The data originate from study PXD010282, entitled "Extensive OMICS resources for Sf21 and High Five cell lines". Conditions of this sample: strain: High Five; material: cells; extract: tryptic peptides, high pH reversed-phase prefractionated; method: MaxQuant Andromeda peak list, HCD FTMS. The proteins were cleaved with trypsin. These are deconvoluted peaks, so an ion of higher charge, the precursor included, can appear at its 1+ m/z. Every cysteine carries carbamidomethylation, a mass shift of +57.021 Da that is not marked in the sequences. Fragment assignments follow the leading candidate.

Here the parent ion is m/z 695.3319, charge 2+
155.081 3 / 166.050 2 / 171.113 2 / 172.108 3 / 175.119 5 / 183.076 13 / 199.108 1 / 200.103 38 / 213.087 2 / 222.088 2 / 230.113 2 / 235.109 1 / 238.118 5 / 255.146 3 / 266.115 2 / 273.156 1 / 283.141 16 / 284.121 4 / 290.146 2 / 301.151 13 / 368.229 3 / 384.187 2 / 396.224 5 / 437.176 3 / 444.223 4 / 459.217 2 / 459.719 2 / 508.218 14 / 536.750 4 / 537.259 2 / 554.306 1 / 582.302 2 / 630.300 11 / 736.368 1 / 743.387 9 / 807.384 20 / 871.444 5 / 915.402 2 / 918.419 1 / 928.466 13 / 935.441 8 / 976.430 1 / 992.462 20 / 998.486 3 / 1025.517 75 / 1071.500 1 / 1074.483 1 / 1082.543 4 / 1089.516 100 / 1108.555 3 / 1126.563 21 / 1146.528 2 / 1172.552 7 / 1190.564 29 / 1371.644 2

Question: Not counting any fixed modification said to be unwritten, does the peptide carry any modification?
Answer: Yes, this peptide has oxidation on M10.

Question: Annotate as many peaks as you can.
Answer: 175.119 [y1], 290.146 [y2], 508.218 [y4], 807.384 [y6], 935.441 [y7], 992.462 [y8], 1089.516 [y9], 1190.564 [y10], 200.103 [b2], 301.151 [b3], 444.223 [y4-CH4SO], 630.300 [y5-CH4SO], 743.387 [y6-CH4SO], 871.444 [y7-CH4SO], 918.419 [y7-NH3], 459.217 [y7-H2O++], 928.466 [y8-CH4SO], 1025.517 [y9-CH4SO], 1071.500 [y9-H2O], 536.750 [y9-NH3++], 1126.563 [y10-CH4SO], 1172.552 [y10-H2O], 183.076 [b2-NH3], 283.141 [b3-H2O], 284.121 [b3-NH3], 172.108 [a2], 273.156 [a3], 155.081 [internal-PG], 171.113 [internal-TP-CO], 199.108 [internal-TP], 230.113 [internal-QT], 384.187 [internal-QTPG], 396.224 [internal-PGQL], 582.302 [internal-PGQLW], 459.719 [y7-H2O++ M+1]

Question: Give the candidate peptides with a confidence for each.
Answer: AQTPGQLWAM(+15.99)DR
Confidence: 0.99

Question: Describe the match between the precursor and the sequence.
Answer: The m/z should be 695.3326 in theory, so the error is -1.0 ppm.